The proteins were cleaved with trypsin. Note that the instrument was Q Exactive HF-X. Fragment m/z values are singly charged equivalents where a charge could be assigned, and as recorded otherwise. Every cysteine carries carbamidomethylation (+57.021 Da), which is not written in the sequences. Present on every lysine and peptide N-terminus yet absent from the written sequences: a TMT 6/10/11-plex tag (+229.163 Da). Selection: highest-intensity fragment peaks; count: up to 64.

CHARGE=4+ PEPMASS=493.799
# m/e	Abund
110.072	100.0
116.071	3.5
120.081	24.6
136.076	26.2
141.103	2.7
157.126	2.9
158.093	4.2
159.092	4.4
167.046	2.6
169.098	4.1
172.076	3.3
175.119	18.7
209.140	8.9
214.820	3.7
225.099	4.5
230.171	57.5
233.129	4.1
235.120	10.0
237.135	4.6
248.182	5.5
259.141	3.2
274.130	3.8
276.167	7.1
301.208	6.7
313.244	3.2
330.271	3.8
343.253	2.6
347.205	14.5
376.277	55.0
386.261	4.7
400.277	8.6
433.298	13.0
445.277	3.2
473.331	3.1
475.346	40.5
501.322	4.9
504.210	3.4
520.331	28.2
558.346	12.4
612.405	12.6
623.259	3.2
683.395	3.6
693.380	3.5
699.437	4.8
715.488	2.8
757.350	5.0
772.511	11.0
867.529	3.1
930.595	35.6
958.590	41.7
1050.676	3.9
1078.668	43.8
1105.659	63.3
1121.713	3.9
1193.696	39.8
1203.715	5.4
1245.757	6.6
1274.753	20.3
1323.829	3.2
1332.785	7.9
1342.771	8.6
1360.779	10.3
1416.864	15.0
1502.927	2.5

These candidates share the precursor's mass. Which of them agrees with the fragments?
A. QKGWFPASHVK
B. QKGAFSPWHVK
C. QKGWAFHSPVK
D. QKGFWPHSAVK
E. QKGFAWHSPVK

A
Matched fragment ions of the b and y series: 10 for A, 6 for B, 5 for C, 6 for D and 4 for E.

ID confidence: near certain
Ion assignments:
mz,ion
110.072,imm H
1105.659,b5
230.171,cleaved tag
376.277,y1
958.590,b4
475.346,y2
930.595,a4
120.081,imm F
612.405,y3
772.511,b3
1360.779,b8
209.140,HV-CO internal
1342.771,b8-H2O
1332.785,a8
699.437,y4
237.135,HV internal
225.099,SH internal
159.092,imm W
169.098,PA internal
867.529,y6
715.488,b2
141.103,PA-CO internal